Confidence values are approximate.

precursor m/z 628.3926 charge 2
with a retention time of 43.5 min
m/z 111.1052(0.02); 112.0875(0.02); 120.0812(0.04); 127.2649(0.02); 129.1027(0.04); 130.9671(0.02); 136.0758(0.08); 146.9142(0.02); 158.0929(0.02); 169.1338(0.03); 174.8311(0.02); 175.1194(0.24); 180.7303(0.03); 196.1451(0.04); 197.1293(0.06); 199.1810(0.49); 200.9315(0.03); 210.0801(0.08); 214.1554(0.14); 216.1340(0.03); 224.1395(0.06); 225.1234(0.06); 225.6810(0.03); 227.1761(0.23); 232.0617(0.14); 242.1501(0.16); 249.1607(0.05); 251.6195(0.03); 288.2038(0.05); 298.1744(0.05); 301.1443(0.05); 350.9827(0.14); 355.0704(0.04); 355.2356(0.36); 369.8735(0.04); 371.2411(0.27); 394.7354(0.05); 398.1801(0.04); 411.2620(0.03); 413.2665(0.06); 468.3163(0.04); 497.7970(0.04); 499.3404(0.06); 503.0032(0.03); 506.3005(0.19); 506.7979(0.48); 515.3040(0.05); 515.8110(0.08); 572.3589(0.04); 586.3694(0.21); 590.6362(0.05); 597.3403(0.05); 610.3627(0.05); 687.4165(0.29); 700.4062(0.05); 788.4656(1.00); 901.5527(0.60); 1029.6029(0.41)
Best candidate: LIQITTSKPVR
Probability: 99%
Modified residues: none
Calculated monoisotopic mass: 1254.7660 Da
Precursor mass error: +3.7 ppm
Intensity explained: 76%
Bond coverage: 8 of 10
Protein's organism: Homo sapiens
Measured neutral mass: 1254.771 Da
Fragment assignments: {"y7": 788.4656, "y8": 901.5527, "a2": 199.1810, "y9-NH3²⁺": 506.7979, "y9": 1029.6029, "b3": 355.2356, "y6": 687.4165, "y3": 371.2411, "y1": 175.1194, "b2": 227.1761, "y5": 586.3694, "y9-H2O²⁺": 506.3005, "internal IQ": 242.1501, "internal IQ-CO": 214.1554, "y4": 499.3404, "internal PV": 197.1293, "y7²⁺": 394.7354, "y9²⁺": 515.3040, "b4": 468.3163, "internal PV-CO": 169.1338, "internal SK": 216.1340, "y1-NH3": 158.0929, "Imm-R-NH3": 112.0875}

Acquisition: Sample species: Homo sapiens. Precursors were fragmented using HCD.